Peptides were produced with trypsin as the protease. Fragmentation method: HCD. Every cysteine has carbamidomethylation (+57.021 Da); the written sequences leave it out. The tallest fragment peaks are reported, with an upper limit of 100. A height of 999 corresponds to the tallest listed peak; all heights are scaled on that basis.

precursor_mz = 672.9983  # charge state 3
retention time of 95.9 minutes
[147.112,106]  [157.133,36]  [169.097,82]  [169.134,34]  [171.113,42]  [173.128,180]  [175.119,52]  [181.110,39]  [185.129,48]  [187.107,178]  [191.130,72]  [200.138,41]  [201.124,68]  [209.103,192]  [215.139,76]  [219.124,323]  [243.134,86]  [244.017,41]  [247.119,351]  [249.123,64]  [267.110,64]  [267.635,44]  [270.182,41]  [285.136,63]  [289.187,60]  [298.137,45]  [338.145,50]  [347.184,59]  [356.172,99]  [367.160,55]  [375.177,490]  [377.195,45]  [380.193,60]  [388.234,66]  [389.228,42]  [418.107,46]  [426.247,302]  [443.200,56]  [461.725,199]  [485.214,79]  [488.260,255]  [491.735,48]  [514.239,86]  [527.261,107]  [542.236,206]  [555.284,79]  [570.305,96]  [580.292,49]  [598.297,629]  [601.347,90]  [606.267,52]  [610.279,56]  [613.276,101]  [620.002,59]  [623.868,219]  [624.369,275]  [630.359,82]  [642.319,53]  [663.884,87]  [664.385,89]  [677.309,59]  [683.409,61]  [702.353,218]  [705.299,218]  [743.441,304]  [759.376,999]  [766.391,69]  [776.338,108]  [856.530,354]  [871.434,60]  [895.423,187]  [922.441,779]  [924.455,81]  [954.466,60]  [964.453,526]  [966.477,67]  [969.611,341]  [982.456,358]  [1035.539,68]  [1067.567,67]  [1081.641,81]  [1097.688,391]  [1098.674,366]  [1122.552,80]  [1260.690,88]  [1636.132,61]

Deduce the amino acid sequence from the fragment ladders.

The precursor m/z of 672.9983 at charge 3+ translates to a neutral mass of 2015.973 Da.

y ions read from the C-terminal end; the starting point is water plus a proton (19.018):
y1 147.112: +128.094 = K
y3 289.187: +142.075 = tentatively A + A
y4 426.247: +137.060 = H
y5 555.284: +129.037 = E
y6 702.353: +147.069 = F
y7 759.376: +57.023 = G
y8 922.441: +163.065 = Y
y9 1035.539: +113.098 = L/I
y10 1122.552: +87.013 = S
Difference between MH+ and the last y ion: 894.43 = a gap (residues unknown)

Start at 1.007 (a proton) and follow the b series from the N-terminus:
b2 243.134: +242.127 = possibly E + L/I, or K + N
b4 527.261: +284.127 = possibly F + H
b5 598.297: +71.036 = A
b7 766.391: +168.094 = possibly A + P
b8 895.423: +129.032 = E
b9 982.456: +87.033 = S

So far the sequence reads <gap 242.127><gap 284.127>A<gap 168.094>ESLYGFEH<gap 142.075>K, with masses in place of the unread parts. L is written for L/I.

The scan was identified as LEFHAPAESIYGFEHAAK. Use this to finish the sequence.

The gap of 242.127 is LE, calculated 242.127.
The gap of 284.127 is FH, calculated 284.127.
The gap of 168.094 is PA, calculated 168.090.
The gap of 142.075 is AA, calculated 142.074.
Calculated mass 2015.974 Da; observed 2015.973 Da.

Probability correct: 0.99
Fragment matches: y7 759.376; y8 922.441; b5 598.297; b9-H2O 964.453; b9 982.456; y4 426.247; y6 702.353; y8++ 461.725; internal-HA 209.103; b8 895.423; b4 527.261; y1 147.112; internal-FHA 356.172; a5 570.305; b2 243.134; internal-AP 169.097; y10 1122.552; y5 555.284; internal-EFHA 485.214; a2 215.139; b7 766.391; y2-NH3 201.124; y9 1035.539; internal-EH 267.110; internal-FH 285.136; y3 289.187; y7++ 380.193; a9 954.466; internal-EHA 338.145; b5-H2O 580.292; b9++ 491.735; internal-HAPA 377.195; internal-PAE 298.137; y2-H2O 200.138; internal-HA-CO 181.110